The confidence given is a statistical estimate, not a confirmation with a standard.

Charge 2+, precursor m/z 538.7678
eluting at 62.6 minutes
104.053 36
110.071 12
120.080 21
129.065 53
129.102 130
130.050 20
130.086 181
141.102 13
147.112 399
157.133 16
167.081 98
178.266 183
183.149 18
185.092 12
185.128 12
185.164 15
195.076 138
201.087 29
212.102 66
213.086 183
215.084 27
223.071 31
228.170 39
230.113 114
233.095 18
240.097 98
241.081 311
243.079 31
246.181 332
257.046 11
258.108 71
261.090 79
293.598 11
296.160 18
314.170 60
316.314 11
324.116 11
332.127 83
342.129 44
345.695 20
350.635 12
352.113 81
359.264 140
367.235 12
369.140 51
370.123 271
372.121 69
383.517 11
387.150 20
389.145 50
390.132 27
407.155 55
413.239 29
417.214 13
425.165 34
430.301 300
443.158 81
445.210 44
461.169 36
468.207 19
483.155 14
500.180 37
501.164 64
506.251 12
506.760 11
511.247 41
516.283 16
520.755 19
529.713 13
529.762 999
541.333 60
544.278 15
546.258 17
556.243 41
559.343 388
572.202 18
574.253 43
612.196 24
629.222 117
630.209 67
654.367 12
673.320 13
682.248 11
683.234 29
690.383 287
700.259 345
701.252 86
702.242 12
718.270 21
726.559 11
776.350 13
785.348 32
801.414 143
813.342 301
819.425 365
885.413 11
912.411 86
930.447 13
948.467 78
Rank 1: QEEMEALVK (99%)
Modified residues: none; Calculated monoisotopic mass: 1075.5220 Da; Mass error: -0.8 ppm; Share of listed intensity explained: 77%; Protein match: Dihydropyrimidinase-related protein 2 (DPYSL2, A0A096NCY3); Residues: 254-262; Measured neutral mass: 1075.521 Da; Residues the ladder does not order: none
Matched peaks: y(1) = 147.112, y(2) = 246.181, y(3) = 359.264, y(4) = 430.301, y(5) = 559.343, y(6) = 690.383, y(6)++ = 345.695, y(7) = 819.425, y(8) = 948.467, b(2) = 258.108, b(3) = 387.150, b(6) = 718.270, y(1)-H2O = 129.102, y(1)-NH3 = 130.086, y(2)-H2O = 228.170, y(5)-H2O = 541.333, y(7)-H2O = 801.414, b(2)-H2O = 240.097, b(2)-NH3 = 241.081, b(3)-H2O = 369.140, b(3)-NH3 = 370.123, b(4)-H2O = 500.180, b(4)-NH3 = 501.164, b(5)-H2O = 629.222, b(5)-NH3 = 630.209, b(6)-H2O = 700.259, b(7)-H2O = 813.342, b(8)-H2O = 912.411, a(2) = 230.113, precursor-H2O++ = 529.762, AL-CO internal = 157.133, AL internal = 185.128, EA internal = 201.087, EM-CO internal = 233.095, EM-H2O internal = 243.079, EM internal = 261.090, EAL-H2O internal = 296.160, EAL internal = 314.170, MEA internal = 332.127, EEM-H2O internal = 372.121, EEM internal = 390.132, EALV internal = 413.239, MEAL internal = 445.210, EMEA internal = 461.169, M immonium = 104.053

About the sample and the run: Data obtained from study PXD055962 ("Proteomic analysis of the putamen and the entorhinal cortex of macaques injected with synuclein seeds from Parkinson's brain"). The protease here was trypsin. The mass spectrometer used was Orbitrap Fusion Lumos, with HCD as the fragmentation method.